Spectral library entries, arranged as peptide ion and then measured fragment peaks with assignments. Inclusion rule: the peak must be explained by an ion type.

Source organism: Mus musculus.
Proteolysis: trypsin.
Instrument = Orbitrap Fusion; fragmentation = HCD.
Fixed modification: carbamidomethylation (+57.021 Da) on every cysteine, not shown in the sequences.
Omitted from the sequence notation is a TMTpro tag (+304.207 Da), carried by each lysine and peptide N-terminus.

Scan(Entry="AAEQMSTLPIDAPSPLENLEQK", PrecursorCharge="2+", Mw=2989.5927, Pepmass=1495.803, mass=np.array([305.215,376.252,451.322,576.337,579.381,704.389,708.423,821.509,835.433,922.471,1005.502,1023.516,1118.581,1136.597,1137.596,1458.815]), intensity=np.array([44,78,78,56,48,100,52,69,99,79,88,90,81,66,74,53]), label=["tag ion","b1","y1","b3","y2","b4","y3","y4","b5","b6","b7-H2O","b7","b8-H2O","b8","b8 M+1","y10"])
Match probability: 99%

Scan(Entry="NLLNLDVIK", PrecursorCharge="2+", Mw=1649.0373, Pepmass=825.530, mass=np.array([228.135,305.216,419.260,451.322,504.349,532.344,564.407,617.433,645.430,663.476,759.472,778.506,817.016,872.559,891.589,987.582,1005.626,1058.664,1086.651,1118.707,1199.741]), intensity=np.array([6,33,36,100,10,33,30,8,28,26,36,17,15,20,16,59,19,8,36,9,17]), label=["internal LN","tag ion","b1","y1","a2","b2","y2","a3","b3","y3","b4","y4","parent-NH3++","b5","y5","b6","y6","a7","b7","y7","b8"])
Match probability: 99%

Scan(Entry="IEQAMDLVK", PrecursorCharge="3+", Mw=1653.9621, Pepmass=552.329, mass=np.array([101.071,102.055,104.053,175.090,201.123,203.085,219.080,229.118,240.098,247.075,258.109,275.698,305.215,318.112,360.159,390.305,418.300,446.172,451.321,519.347,547.343,550.390,647.405,663.474,675.401,718.443,728.426,729.412,746.439,778.500,849.485,877.480,909.543,992.506,1105.589]), intensity=np.array([7,4,21,4,7,3,3,4,4,9,5,1,11,8,3,9,39,2,100,3,41,54,5,11,61,6,3,6,63,16,2,5,3,59,4]), label=["Q immonium","E immonium","M immonium","internal AM-CO","internal DL-CO","internal AM","internal MD-CO","internal DL","internal EQ-H2O","internal MD","internal EQ","y2++","tag ion","internal AMD","internal MDL","a1","b1","internal QAMD","y1","a2","b2","y2","a3","y3","b3","a4","b4-H2O","b4-NH3","b4","y4","a5","b5","y5","b6","b7"])
Match probability: 99%

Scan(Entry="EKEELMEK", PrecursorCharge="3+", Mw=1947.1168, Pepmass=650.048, mass=np.array([305.217,434.259,451.322,562.828,580.363,619.369,684.890,711.406,749.411,757.943,824.492,953.531,1064.562,1082.573,1124.646,1237.735,1497.822]), intensity=np.array([45,47,100,91,51,54,33,58,22,33,44,39,20,32,36,30,25]), label=["tag ion","b1","y1","b4++","y2","b5++","b6++","y3","b7++","y7++","y4","y5","y6-H2O","y6","b4","b5","b7"])
Match probability: 99%

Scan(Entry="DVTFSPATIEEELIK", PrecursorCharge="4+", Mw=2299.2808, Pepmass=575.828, mass=np.array([102.055,120.081,141.103,169.097,187.145,197.129,199.181,215.139,227.176,241.082,252.135,259.093,270.145,305.215,357.177,383.229,420.243,451.321,491.315,512.277,519.311,564.406,602.348,620.360,675.398,677.490,739.433,749.419,767.429,806.532,836.451,854.459,935.575,1022.551,1105.586,1123.601]), intensity=np.array([10,45,4,9,2,4,5,4,3,7,22,6,10,7,4,4,18,100,3,3,16,39,19,34,3,6,7,5,21,4,16,35,4,6,8,6]), label=["E immonium","F immonium","internal PA-CO","internal PA","internal TI-CO","internal TI-H2O","internal LI-CO","internal TI","internal LI","internal EE-H2O","internal PAT-H2O","internal EE","internal PAT","tag ion","internal SPAT","internal PATI","b1","y1","a2","internal PATIE","b2","y2","b3-H2O","b3","y9++","y3","a4","b4-H2O","b4","y4","b5-H2O","b5","y5","b7","b8-H2O","b8"])
Match probability: 99%